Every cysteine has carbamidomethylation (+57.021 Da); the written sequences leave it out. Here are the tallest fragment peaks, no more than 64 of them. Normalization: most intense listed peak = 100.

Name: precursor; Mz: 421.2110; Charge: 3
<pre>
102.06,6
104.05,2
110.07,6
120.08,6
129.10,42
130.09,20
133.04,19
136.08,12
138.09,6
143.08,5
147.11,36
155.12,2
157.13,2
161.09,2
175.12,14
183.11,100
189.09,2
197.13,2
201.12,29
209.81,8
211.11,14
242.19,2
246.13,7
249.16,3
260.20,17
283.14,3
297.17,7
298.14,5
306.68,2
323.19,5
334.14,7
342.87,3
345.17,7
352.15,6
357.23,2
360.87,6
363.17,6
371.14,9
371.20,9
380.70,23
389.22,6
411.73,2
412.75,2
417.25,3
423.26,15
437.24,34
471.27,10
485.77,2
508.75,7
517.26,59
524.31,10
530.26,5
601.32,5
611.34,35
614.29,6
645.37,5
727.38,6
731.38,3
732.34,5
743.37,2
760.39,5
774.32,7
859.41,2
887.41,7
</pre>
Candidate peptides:
* EVCIDRDNLK	99%
Mods: only the fixed ones; Molecular formula: C51H88N16O19S; Theoretical neutral mass: 1260.6132 Da; Backbone bonds with an ion: 6 of 9; Protein match: 5-azacytidine-induced protein 2 (AZI2, Q9H6S1); Location: 98-107; Taxon: Homo sapiens; Precursor neutral mass: 1260.611 Da; Residues whose order the peaks leave open: E1-V2, R6-N8
Fragment matches: 147.11 is y1 +K | 260.20 is y2 +L | 645.37 is y5 +RDN | 323.19 is y5++ | 760.39 is y6 +D | 380.70 is y6++ | 437.24 is y7++ +I | 517.26 is y8++ +C | 345.17 is y8+++ | 129.10 is y1-H2O | 130.09 is y1-NH3 | 242.19 is y2-H2O | 743.37 is y6-NH3 | 508.75 is y8-NH3++ | 211.11 is b2-H2O | 371.14 is b3-H2O | 102.06 is a1 | 201.12 is a2 | 133.04 is immonium C(cam)

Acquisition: The sample is from Homo sapiens. Recorded for this sample: material: cultured breast cancer cells. Protein cleavage by trypsin. Peptides were fragmented with HCD.